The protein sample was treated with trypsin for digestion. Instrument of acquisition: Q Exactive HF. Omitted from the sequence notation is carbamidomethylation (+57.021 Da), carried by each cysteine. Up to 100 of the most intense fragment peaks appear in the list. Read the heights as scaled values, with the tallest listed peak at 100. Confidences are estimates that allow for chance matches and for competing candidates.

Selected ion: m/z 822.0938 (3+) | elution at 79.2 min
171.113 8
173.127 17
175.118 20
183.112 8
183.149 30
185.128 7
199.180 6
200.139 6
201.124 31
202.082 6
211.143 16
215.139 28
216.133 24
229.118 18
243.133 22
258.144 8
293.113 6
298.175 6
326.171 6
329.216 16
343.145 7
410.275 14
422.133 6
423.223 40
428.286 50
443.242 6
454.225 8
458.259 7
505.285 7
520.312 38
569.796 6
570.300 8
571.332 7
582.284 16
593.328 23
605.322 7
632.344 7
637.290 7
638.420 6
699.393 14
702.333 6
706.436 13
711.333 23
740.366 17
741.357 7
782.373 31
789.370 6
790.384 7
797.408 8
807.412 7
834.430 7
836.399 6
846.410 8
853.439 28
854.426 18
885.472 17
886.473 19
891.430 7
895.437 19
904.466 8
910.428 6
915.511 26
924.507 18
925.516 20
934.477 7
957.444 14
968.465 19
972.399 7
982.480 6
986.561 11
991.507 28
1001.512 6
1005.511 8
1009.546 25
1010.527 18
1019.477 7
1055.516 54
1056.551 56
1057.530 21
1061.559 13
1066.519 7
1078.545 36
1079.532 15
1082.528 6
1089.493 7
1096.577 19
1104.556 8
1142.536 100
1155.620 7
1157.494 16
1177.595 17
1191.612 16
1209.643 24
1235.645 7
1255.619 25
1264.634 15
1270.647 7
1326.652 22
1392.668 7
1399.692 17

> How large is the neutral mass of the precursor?
In daltons, 2463.260, from (m/z − 1.00728) × 3.

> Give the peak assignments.
173.13 (a2), 183.11 (b2-H2O), 201.12 (b2), 258.14 (y2-H2O), 326.17 (internal PID), 329.22 (b3), 410.28 (b4-H2O), 423.22 (y3), 428.29 (b4), 454.23 (internal PIDQ), 505.29 (b9²⁺), 582.28 (internal PIDQQ), 593.33 (y5), 605.32 (b11²⁺), 638.42 (b6), 711.33 (internal PIDQQE), 740.37 (y6), 797.41 (b15-H2O²⁺), 853.44 (y7), 968.47 (y8), 991.51 (y9-CH4SO), 1055.52 (y9), 1078.55 (y10-CH4SO), 1142.54 (y10), 1209.64 (b11), 1255.62 (y11), 1326.65 (y12)

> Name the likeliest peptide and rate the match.
ISKVPIDQQEALSSDLM[Oxidation]GIFEK [0.99]

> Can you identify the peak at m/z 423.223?
The ion y3 gives the peak at m/z 423.223; it corresponds to the last 3 residues (FEK), charge 1+.